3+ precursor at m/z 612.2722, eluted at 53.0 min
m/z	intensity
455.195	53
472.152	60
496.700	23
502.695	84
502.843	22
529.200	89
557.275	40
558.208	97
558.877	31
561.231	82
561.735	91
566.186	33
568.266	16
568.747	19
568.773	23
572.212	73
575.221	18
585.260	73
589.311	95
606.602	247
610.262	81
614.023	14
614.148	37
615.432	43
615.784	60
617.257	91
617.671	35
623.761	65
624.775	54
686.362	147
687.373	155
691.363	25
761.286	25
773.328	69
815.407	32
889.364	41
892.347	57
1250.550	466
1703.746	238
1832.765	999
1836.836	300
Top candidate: MPENLPDAQEPLWDR with an aluminium ion in place of three protons (+23.958 Da); the site is not settled [0.40]
Neutral mass: 1833.795 Da
Peaks accounted for:
589.311: y4
686.362: y5
815.407: y6
1250.550: y10
1703.746: y14
892.347: b8
617.257: y10-NH3^2+
606.602: precursor-NH3^3+

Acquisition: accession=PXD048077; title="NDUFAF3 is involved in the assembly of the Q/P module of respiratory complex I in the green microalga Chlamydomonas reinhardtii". This one is from Chlamydomonas reinhardtii. The protease here was trypsin. Data acquired on Q Exactive.